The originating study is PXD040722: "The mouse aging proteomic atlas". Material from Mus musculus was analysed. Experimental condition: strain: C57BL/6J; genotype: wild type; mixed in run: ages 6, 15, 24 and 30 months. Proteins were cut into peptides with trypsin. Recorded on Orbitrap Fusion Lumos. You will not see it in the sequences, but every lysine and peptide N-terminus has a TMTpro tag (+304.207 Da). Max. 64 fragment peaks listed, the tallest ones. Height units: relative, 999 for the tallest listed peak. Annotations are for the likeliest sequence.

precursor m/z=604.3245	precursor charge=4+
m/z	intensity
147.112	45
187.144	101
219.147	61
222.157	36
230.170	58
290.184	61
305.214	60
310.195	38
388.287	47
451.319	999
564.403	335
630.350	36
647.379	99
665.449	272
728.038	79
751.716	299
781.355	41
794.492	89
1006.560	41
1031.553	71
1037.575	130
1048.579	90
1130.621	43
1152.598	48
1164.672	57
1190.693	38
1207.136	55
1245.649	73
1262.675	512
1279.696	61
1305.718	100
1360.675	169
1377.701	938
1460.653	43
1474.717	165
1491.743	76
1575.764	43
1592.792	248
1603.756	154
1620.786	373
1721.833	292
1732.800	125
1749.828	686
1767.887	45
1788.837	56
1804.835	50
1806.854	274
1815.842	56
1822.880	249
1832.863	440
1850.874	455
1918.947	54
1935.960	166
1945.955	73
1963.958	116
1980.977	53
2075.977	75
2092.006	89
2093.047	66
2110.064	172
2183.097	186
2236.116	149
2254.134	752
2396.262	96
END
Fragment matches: y_1 451.319, y_2 564.403, y_3 665.449, y_4 794.492, y_6 1037.575, y_7 1152.598, y_13 1767.887, b_3 647.379, b_7 1048.579, b_9 1262.675, b_10 1377.701, b_11 1491.743, b_12 1620.786, b_13 1749.828, b_14 1850.874, b_15 1963.958, y_15-H2O 1935.960, b_3-NH3 630.350, b_7-NH3 1031.553, b_8-NH3 1130.621, b_9-NH3 1245.649, b_10-NH3 1360.675, b_11-NH3 1474.717, b_12-NH3 1603.756, b_13-NH3 1732.800, b_14-H2O 1832.863, b_15-H2O 1945.955, a_12 1592.792, a_13 1721.833, a_14 1822.880, cleaved tag 305.214
Best hit: RGETSGRVDDNEETIK - 0.99
PTMs: only the fixed ones | Calculated mass: 2413.2694 Da | Matched intensity: 69% | Backbone bonds with an ion: 9 of 15 | Measured neutral mass: 2413.269 Da | Residues the ladder does not order: R1-E3, T4-R7, V8-D9